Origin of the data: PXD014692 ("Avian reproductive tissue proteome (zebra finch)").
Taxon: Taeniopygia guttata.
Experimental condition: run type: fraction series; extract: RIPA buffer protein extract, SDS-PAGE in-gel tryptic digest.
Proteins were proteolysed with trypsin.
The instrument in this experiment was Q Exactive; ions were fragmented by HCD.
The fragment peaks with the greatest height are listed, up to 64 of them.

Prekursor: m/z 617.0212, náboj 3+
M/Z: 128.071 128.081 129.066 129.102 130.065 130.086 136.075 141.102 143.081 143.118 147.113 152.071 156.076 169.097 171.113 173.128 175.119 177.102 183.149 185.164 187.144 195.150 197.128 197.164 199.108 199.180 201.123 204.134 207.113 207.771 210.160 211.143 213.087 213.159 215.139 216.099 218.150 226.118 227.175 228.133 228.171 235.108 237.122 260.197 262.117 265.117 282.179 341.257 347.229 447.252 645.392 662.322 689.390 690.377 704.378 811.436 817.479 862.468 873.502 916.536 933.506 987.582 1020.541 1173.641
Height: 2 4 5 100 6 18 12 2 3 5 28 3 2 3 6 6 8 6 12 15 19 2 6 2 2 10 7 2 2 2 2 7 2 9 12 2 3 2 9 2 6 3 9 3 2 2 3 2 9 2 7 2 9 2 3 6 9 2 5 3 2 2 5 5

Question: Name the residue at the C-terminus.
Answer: Lysine (K).

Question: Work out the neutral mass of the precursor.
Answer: A neutral mass of 1848.042 Da follows from (m/z − 1.00728) × 3.

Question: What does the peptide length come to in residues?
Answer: It has 17 residues.

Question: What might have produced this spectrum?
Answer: KVLTSFGEAVKNLDSIK (confidence 0.99)

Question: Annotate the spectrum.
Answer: y1 at 147.113 | y2 at 260.197 | y3 at 347.229 | y6 at 689.390 | y7 at 817.479 | y8 at 916.536 | y9 at 987.582 | y11 at 1173.641 | y13^2 at 704.378 | y15^2 at 811.436 | b2 at 228.171 | b3 at 341.257 | b8 at 862.468 | b9 at 933.506 | y1-H2O at 129.102 | y1-NH3 at 130.086 | b2-H2O at 210.160 | b2-NH3 at 211.143

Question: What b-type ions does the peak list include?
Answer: b2, b3, b8 and b9.

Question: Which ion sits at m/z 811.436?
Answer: The peak at m/z 811.436 belongs to y15^2, i.e. the last 15 residues (LTSFGEAVKNLDSIK), charge 2+.

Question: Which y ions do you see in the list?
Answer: y1, y2, y3, y6, y7, y8, y9, y11, y13 and y15.

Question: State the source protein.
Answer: Hemoglobin subunit beta (LOC100222646, A0A674HT86), residues 226 to 242 (shared; other genes: 2).